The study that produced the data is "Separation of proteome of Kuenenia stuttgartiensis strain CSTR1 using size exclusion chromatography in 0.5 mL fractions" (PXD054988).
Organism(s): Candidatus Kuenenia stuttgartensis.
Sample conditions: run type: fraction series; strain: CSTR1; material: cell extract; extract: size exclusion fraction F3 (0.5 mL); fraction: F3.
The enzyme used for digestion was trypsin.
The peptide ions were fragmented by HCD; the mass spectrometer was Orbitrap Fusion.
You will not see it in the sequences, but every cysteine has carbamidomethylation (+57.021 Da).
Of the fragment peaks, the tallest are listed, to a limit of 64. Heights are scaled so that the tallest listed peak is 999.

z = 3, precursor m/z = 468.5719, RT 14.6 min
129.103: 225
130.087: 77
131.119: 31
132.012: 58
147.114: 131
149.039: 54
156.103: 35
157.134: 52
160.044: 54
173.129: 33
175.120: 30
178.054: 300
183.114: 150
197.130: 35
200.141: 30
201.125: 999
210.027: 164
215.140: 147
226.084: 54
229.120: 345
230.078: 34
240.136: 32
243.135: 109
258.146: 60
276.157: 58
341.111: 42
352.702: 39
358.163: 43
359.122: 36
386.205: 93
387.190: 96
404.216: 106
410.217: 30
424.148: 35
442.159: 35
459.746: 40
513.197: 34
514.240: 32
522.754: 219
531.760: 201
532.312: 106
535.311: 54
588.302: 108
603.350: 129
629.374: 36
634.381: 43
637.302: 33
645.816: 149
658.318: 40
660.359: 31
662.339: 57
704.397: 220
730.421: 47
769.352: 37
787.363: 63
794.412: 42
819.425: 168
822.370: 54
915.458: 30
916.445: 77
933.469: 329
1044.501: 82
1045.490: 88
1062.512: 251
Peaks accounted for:
147.114	y1 +K
276.157	y2 +E
404.216	y3 +Q
532.312	y4 +K
603.350	y5 +A
704.397	y6 +T
352.702	y6^2
819.425	y7 +D
410.217	y7^2
933.469	y8 +N
1062.512	y9 +E
531.760	y9^2
588.302	y10^2 +I
645.816	y11^2 +D
229.120	b2 +ID
129.103	y1-H2O
130.087	y1-NH3
258.146	y2-H2O
386.205	y3-H2O
387.190	y3-NH3
915.458	y8-H2O
916.445	y8-NH3
1044.501	y9-H2O
1045.490	y9-NH3
522.754	y9-H2O^2
637.302	y11-NH3^2
201.125	a2
200.141	internal AK
215.140	internal IE-CO
230.078	internal ND
243.135	internal IE
341.111	internal END-H2O
358.163	internal DIE
359.122	internal END
Best hit: IDIENDTAKQEK
Chance of being right: 0.99
Alternative assignments: none
Mods: none
Calculated monoisotopic mass: 1402.6940 Da
Precursor mass error: -0.1 ppm
Backbone bonds with an ion: 11 of 11
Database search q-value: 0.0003
Protein match: Sec-independent protein translocase protein TatA (E, Q1Q688)
Protein's organism: Kuenenia stuttgartiensis